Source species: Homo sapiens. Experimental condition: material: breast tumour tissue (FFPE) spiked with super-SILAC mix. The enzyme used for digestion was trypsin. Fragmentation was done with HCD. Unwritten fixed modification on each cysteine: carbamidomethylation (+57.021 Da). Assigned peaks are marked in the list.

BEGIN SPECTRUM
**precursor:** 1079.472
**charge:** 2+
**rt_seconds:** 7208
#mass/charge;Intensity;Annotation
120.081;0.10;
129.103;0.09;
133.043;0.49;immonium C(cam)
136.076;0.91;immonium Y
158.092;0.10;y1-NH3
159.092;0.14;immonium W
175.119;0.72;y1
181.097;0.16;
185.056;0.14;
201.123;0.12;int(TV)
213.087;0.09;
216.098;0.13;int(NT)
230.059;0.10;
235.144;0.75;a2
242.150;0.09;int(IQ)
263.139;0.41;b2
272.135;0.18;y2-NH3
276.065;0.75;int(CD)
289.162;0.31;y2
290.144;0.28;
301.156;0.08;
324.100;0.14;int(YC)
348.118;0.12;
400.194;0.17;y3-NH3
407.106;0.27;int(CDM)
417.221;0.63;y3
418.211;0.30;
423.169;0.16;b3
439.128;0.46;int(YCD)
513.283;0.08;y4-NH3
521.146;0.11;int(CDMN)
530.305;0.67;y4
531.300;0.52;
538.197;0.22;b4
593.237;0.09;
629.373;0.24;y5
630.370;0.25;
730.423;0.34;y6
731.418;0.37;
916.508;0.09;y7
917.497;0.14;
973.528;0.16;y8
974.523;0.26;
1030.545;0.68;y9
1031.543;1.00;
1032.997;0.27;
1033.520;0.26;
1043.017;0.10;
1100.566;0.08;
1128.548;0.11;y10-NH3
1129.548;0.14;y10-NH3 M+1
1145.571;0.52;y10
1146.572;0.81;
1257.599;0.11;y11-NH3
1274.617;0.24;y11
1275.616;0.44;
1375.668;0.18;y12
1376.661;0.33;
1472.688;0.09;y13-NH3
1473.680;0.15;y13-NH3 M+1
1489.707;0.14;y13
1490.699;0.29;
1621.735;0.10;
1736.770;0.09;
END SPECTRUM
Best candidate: VYCDMNTEN(+0.98)GGWTVIQNR - 0.99
Modifications: deamidation on N9
Chemical formula: C90H136N26O32S2
Theoretical neutral mass: 2156.9255 Da
Backbone bonds with an ion: 16 of 17
From protein: Fibrinogen beta chain (FGB, P02675)
Position in protein: 268-285
Neutral mass: 2156.929 Da